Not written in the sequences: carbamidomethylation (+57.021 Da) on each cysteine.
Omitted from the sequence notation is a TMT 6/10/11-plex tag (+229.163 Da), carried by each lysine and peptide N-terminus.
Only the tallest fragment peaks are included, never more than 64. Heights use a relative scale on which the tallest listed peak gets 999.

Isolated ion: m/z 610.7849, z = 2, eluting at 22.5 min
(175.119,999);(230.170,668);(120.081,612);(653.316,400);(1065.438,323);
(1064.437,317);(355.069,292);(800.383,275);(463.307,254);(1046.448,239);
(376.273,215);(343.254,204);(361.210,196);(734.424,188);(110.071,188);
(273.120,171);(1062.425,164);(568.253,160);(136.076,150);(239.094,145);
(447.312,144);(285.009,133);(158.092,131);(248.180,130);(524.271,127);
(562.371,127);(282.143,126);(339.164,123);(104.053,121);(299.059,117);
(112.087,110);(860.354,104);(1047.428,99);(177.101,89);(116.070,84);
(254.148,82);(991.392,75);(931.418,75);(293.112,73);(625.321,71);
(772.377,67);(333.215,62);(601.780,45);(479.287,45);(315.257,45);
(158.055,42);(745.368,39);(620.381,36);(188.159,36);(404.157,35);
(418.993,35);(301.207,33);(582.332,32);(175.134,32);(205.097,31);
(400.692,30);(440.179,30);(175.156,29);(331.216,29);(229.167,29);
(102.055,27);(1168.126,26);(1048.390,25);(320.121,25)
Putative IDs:
1. MYEFMDR (confidence 99%)
PTMs: only the fixed ones | Molecular formula: C51[13C]4H82N11[15N]O15S2 | Calculated monoisotopic mass: 1219.5569 Da | Precursor error: -1.3 ppm | Matched intensity: 53% | Backbone bonds with an ion: 6 of 6 | Protein match: Large ribosomal subunit protein uL5 (rplE, A0A222ETJ1) | Residues: 100-106 | Measured neutral mass: 1219.555 Da | Residues whose order the peaks leave open: none
Labelled peaks: 102.055 is imm E, 104.053 is imm M, 112.087 is imm R-NH3, 120.081 is imm F, 136.076 is imm Y, 158.092 is y1-NH3, 175.119 is y1, 230.170 is intact tag, 273.120 is y2-NH3, 293.112 is int YE, 333.215 is a1, 361.210 is b1, 404.157 is y3-NH3, 440.179 is int YEF, 524.271 is b2, 568.253 is y4, 601.780 is precursor-H2O²⁺, 625.321 is a3, 653.316 is b3, 800.383 is b4, 860.354 is y6, 931.418 is b5, 1046.448 is b6

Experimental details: The sample was prepared from Qipengyuania flava. Conditions of this sample: strain: 21-3; genome: CP032228; material: cells; genotype: wild type; medium: 2216E marine broth in artificial seawater. Proteins were subjected to digestion with trypsin. Spectra were acquired by HCD fragmentation; the instrument was Q Exactive Plus.